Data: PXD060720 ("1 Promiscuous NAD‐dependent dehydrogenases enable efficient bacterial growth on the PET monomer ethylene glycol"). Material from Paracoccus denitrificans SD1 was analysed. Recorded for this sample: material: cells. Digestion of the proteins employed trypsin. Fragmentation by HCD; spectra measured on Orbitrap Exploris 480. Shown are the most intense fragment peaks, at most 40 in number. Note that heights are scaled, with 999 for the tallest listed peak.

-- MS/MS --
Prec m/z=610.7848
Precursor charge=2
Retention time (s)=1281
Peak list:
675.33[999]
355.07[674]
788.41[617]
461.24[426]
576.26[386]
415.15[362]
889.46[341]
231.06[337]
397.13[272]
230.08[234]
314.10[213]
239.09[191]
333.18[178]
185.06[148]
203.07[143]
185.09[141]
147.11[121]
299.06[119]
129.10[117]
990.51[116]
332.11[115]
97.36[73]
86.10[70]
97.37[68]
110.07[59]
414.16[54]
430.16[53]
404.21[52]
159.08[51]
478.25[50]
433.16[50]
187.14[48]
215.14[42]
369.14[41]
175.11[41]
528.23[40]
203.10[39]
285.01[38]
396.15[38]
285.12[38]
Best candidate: DN(+0.98)TTIVDGAGEK, 0.98
Modified residues: deamidation on N2; Share of listed intensity explained: 69%; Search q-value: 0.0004; Taxon: Paracoccus denitrificans; Measured neutral mass: 1219.555 Da
Annotated peaks:
86.10	Imm-L/I
129.10	y1-H2O
147.11	y1
175.11	TT-CO internal
185.09	TT-H2O internal
187.14	TI-CO internal
203.07	a2
203.10	TT internal
215.14	TI internal
231.06	b2
314.10	b3-H2O
332.11	b3
333.18	y3
404.21	y4
415.15	b4-H2O
433.16	b4
461.24	y5
528.23	b5-H2O
576.26	y6
675.33	y7
788.41	y8
889.46	y9
990.51	y10